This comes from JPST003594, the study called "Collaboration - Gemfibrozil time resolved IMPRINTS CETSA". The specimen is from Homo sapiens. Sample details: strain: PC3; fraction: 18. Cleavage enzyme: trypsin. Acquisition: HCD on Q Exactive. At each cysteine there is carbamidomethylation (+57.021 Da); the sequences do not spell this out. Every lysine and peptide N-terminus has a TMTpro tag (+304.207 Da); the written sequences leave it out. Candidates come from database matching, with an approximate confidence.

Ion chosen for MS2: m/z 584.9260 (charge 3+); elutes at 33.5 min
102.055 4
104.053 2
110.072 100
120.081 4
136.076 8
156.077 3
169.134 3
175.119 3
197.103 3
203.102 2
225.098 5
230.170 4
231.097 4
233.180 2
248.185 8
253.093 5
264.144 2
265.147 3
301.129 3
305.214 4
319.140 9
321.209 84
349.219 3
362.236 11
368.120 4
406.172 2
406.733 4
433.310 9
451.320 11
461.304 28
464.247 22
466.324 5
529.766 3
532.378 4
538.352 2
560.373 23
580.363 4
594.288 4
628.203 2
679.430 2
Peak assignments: y2 at 319.140 | y3 at 406.172 | b1 at 362.236 | b2 at 461.304 | b3 at 560.373 | b4++ at 349.219 | b5++ at 406.733 | b6++ at 464.247 | b7++ at 529.766 | b8++ at 594.288 | y2-H2O at 301.129 | a2 at 433.310 | a3 at 532.378 | internal SH-CO at 197.103 | internal SH at 225.098 | internal HD at 253.093 | internal HDD at 368.120 | imm(E) at 102.055 | imm(M) at 104.053 | imm(H) at 110.072 | imm(Y) at 136.076 | cleaved tag at 305.214
Assignment: GVVHDDMECSHY
ID confidence: high
PTMs: only the fixed ones | Calculated monoisotopic mass: 1751.7568 Da | Precursor error: -0.4 ppm | Matched intensity: 64% | Neutral mass: 1751.756 Da | Peptide ends: one end was not made by the enzyme | Stretches of unproven order: H11-Y12